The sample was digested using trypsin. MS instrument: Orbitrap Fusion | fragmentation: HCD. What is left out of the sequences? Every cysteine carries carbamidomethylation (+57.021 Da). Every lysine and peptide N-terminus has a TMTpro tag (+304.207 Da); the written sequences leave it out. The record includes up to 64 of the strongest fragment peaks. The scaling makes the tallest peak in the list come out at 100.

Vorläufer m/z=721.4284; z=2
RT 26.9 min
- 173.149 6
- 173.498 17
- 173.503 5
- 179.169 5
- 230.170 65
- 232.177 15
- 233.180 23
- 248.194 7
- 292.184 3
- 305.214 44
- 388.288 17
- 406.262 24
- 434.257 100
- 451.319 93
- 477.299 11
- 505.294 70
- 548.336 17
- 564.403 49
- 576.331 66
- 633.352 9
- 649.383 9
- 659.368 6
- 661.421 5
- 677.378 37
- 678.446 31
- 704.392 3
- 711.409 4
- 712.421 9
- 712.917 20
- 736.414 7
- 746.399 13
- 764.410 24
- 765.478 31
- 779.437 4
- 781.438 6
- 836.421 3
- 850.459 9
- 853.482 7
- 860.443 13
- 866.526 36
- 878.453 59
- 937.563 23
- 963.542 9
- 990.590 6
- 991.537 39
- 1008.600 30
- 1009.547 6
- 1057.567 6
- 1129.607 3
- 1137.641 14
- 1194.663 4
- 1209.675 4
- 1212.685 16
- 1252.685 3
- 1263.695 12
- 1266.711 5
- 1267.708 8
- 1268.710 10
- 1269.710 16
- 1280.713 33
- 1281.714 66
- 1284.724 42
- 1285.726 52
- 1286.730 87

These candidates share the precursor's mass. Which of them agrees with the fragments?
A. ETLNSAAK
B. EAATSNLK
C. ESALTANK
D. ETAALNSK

Option B, EAATSNLK.

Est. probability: 99%
Identified fragments: y1 +K 451.32 | y2 +L 564.40 | y3 +N 678.45 | y4 +S 765.48 | y5 +T 866.53 | y6 +A 937.56 | y7 +A 1008.60 | b1 +E 434.26 | b2 +A 505.29 | b3 +A 576.33 | b4 +T 677.38 | b5 +S 764.41 | b6 +N 878.45 | b7 +L 991.54 | y3-NH3 661.42 | y7-H2O 990.59 | b4-H2O 659.37 | b5-H2O 746.40 | b6-H2O 860.44 | a1 406.26 | a2 477.30 | a3 548.34 | a4 649.38 | a5 736.41 | a6 850.46 | a7 963.54 | p-H2O^2 712.42 | p-NH3^2 712.92 | cleaved tag 305.21